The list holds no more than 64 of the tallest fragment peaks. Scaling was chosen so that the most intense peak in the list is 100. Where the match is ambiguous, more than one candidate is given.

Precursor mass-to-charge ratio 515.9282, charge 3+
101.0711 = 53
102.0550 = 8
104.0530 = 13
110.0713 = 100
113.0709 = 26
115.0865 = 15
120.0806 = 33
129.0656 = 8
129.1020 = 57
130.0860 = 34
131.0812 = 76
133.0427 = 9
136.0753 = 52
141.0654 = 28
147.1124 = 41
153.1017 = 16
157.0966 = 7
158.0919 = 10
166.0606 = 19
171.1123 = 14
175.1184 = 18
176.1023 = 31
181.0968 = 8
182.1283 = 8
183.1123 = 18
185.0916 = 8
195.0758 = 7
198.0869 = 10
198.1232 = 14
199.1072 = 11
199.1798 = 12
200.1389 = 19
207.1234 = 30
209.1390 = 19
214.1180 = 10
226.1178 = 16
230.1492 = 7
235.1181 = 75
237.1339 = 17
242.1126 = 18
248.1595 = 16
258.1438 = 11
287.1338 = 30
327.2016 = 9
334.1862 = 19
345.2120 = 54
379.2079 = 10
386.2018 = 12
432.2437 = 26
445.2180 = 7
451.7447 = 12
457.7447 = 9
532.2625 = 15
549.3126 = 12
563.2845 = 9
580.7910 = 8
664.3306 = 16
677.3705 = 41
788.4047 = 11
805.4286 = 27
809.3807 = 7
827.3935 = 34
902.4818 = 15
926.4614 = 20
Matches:
#1 (+57.02)-TQVPHVYTMSPTK: likely
Precursor neutral mass: 1544.763 Da
Interpreted peaks: immonium Q (101.0711), immonium M (104.0530), immonium H (110.0713), y1-H2O (129.1020), y1-NH3 (130.0860), a1 (131.0812), immonium Y (136.0753), y1 (147.1124), internal SP-CO (157.0966), internal PT-CO (171.1123), internal PT-H2O (181.0968), internal SP (185.0916), internal PT (199.1072), internal PH-CO (207.1234), internal HV-CO (209.1390), y2-H2O (230.1492), internal PH (235.1181), internal HV (237.1339), y2 (248.1595), b2 (287.1338), y3-H2O (327.2016), internal VPH (334.1862), y3 (345.2120), b3 (386.2018), y4 (432.2437), y9 2+ (532.2625), y5 (563.2845), y10 2+ (580.7910), y6 (664.3306), y7-H2O (809.3807), y7 (827.3935), y8 (926.4614)

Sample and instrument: Taxonomy: Rattus norvegicus. Recorded for this sample: method: nanoLC-MS/MS, data-dependent acquisition, label-free. The peptides result from digestion with trypsin.